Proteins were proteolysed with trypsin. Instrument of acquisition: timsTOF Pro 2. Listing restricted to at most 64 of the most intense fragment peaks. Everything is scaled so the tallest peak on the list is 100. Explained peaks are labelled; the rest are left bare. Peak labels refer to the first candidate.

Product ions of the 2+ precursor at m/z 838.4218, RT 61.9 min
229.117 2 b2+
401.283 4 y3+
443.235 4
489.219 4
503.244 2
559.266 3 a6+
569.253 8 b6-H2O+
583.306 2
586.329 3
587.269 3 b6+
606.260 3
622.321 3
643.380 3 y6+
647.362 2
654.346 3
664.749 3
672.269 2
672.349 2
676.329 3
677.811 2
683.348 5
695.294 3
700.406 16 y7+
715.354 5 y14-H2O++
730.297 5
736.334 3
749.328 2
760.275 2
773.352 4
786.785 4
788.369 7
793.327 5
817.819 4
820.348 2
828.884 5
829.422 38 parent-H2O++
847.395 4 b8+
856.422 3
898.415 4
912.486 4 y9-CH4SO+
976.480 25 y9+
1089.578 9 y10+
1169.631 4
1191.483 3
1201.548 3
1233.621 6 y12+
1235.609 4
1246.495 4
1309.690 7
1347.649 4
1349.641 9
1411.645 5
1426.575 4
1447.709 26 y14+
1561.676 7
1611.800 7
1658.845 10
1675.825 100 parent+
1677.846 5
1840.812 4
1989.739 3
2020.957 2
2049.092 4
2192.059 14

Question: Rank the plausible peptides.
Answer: VEVDGSIM(ox)EGGGQILR
Chance of being right: 99%